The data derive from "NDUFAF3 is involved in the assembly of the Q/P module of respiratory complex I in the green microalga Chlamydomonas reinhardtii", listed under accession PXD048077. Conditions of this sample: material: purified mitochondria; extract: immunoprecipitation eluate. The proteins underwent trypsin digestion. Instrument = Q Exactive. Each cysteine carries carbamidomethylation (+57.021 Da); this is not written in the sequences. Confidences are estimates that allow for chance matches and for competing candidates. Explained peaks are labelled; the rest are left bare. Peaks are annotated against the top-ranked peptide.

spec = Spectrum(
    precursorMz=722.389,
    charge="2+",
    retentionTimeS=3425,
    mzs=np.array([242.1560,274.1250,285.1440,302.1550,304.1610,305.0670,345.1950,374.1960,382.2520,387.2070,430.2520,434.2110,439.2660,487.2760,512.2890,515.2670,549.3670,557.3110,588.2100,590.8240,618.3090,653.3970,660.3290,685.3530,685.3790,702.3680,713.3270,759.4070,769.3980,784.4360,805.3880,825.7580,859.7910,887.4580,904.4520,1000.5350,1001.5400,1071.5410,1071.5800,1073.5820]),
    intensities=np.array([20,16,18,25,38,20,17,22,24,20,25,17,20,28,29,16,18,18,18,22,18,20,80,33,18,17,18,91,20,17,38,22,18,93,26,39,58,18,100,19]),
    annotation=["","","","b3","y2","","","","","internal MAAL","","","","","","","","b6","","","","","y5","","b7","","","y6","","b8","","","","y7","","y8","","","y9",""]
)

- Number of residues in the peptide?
  13 residues.

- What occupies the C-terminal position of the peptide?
  Arginine, i.e. R.

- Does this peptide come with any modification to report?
  No, none to report.

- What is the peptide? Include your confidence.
  VAMAALQVLQDER 0.99